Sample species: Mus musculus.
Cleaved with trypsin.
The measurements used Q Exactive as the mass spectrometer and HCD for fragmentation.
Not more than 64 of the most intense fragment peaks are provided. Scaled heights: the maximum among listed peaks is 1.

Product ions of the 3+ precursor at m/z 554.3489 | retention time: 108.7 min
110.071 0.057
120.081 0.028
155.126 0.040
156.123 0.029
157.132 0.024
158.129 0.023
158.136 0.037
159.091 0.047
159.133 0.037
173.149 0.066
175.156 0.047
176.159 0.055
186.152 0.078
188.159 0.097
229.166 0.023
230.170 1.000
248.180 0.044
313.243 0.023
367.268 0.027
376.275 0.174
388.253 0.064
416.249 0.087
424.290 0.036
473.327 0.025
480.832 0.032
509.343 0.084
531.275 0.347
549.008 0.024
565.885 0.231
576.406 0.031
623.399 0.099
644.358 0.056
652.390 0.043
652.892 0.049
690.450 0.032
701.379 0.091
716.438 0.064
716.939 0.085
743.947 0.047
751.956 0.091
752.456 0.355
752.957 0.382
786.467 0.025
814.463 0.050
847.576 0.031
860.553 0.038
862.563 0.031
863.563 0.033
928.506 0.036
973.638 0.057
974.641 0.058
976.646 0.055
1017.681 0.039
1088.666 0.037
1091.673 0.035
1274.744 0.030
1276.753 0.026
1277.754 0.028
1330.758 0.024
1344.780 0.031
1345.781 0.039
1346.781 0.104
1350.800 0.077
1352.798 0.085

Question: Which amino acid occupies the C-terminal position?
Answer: The residue is lysine (K).

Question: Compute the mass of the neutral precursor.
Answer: The expression (m/z − 1.00728) × 3 evaluates to 1660.025 Da.

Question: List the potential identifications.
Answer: [+229.1629]-WDLGLNK[+229.1629]K[+229.1629]
Chance of being right: 99%

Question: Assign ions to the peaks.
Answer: y1 +K[+229.1629] = 376.275, y2++ +K[+229.1629] = 367.268, y3 +N = 847.576, y3++ = 424.290, y4++ +L = 480.832, y5 +G = 1017.681, y5++ = 509.343, y6++ +L = 565.885, y7++ +D = 623.399, b1 +[+229.1629]-W = 416.249, b2 +D = 531.275, b3 +L = 644.358, b4 +G = 701.379, b5 +L = 814.463, b6 +N = 928.506, a1 = 388.253, a5 = 786.467, imm. W = 159.091, whole tag = 230.170

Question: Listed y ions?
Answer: y1, y2, y3, y4, y5, y6 and y7.

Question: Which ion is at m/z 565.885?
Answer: The peak at m/z 565.885 is the ion y6++, which here means the last 6 residues (LGLNKK), charge 2+.